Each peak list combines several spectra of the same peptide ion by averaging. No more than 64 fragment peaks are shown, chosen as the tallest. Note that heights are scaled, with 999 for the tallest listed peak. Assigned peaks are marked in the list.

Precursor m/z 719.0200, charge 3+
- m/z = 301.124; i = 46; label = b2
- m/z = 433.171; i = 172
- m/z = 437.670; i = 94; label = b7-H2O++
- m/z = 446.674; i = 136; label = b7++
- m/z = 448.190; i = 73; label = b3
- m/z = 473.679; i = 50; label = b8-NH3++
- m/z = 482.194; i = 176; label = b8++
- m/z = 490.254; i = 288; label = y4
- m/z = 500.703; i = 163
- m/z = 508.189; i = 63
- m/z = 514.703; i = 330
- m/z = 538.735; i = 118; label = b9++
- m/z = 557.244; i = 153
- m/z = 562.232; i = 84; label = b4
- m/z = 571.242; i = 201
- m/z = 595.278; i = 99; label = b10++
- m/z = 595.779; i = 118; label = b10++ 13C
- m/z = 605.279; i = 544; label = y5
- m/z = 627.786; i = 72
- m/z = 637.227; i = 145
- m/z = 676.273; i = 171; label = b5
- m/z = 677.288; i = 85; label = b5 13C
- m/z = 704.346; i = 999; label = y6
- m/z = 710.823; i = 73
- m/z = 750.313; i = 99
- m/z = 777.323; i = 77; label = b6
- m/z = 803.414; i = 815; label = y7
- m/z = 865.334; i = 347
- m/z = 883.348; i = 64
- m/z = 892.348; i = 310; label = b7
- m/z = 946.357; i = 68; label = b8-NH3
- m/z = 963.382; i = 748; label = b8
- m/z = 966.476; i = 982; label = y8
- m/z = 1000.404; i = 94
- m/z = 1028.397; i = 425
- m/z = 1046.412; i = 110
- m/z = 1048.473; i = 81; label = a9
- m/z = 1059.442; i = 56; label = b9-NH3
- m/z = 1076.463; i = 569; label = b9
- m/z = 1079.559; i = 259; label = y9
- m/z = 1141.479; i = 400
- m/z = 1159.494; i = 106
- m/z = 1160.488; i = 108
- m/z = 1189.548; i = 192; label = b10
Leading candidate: HYFNNTDALIYVVDSLDR, 0.99
Chemical formula: C97H143N25O31; Intensity explained: 70%; Order not fixed by the main ion series: H1-Y2, S15-R18

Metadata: The specimen is from Zea mays. MS/MS fragmentation: CID.